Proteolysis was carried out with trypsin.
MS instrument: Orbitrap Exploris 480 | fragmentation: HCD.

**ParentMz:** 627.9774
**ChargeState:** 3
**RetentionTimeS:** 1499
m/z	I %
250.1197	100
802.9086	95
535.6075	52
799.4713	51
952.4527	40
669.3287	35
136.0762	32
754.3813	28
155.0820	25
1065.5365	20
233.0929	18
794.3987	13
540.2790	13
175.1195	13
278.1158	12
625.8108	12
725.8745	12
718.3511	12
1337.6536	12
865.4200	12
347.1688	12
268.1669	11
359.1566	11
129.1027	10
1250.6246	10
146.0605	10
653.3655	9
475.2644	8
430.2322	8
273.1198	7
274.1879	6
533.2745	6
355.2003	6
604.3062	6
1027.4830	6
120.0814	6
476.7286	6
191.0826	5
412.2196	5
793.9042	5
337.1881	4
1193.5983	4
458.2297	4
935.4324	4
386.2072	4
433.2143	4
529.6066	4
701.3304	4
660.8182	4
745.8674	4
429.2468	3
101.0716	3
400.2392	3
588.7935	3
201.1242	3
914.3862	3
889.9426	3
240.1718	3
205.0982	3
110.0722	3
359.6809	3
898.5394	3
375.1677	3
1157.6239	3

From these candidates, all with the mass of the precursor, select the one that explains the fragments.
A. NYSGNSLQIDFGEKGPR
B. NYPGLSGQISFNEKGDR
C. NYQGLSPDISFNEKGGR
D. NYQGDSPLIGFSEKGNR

Option B. Ion types: b and y; matched: 3 for A, 22 for B, 3 for C and 3 for D.

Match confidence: 99%
Peaks accounted for: Q immonium (101.07); F immonium (120.08); Y immonium (136.08); int. PG (155.08); y1 (175.12); int. LS (201.12); a2 (250.12); int. PGL (268.17); y2-17 (273.12); b2 (278.12); y3 (347.17); int. PGLS (355.20); y6^2 (359.68); b3 (375.17); int. LSGQ (386.21); int. PGLSG (412.22); y7^2 (433.21); y4 (475.26); y8^2 (476.73); y9^2 (533.27); y15^3 (535.61); int. PGLSGQ (540.28); y10-17^2 (588.79); y5 (604.31); y11^2 (625.81); y12-17^2 (660.82); y12^2 (669.33); y6-17 (701.33); y6 (718.35); y13^2 (725.87); y14-17^2 (745.87); y14^2 (754.38); y15-18^2 (793.90); y15-17^2 (794.40); y15^2 (802.91); y7 (865.42); y8-17 (935.43); y8 (952.45); y9 (1065.54); y10 (1193.60); y11 (1250.62); y12 (1337.65)